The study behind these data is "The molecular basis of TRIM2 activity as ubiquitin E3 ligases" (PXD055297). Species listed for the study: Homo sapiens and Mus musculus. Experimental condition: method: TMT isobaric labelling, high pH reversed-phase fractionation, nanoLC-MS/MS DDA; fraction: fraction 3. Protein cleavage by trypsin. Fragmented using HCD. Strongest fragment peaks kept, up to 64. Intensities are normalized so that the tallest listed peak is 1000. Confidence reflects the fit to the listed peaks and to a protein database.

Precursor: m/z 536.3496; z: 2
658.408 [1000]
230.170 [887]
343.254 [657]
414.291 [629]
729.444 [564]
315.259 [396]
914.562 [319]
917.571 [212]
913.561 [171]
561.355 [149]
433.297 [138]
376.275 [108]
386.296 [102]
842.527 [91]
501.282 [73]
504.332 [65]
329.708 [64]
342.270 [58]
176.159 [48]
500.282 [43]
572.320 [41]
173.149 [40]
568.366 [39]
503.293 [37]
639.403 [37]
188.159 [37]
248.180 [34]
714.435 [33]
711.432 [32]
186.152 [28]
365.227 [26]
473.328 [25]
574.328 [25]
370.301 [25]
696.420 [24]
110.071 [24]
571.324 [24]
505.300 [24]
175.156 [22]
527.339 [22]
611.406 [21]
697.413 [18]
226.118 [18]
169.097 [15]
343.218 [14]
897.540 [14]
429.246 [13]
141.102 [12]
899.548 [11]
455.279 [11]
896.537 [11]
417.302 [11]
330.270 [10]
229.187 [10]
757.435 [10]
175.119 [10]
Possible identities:
1. (+229.16)-IAPGAGK(+229.16): 99%
Molecular formula: C43[13C]8H88N10[15N]2O12
Precursor mass error: -0.7 ppm
Matched intensity: 76%
Cleavages seen: 6 of 6
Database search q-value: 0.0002
Protein's organism: Mus musculus
Residues the ladder does not order: none
Marked peaks: 141.102 (int(AP-28)), 169.097 (int(AP)), 226.118 (int(APG)), 230.170 (cleaved tag), 315.259 (a1), 329.708 (y5^2), 343.254 (b1), 365.227 (y6^2), 376.275 (y1), 386.296 (a2), 414.291 (b2), 433.297 (y2), 504.332 (y3), 527.339 (prec-18^2), 561.355 (y4), 568.366 (b4), 611.406 (a5), 639.403 (b5), 658.408 (y5), 696.420 (b6), 729.444 (y6)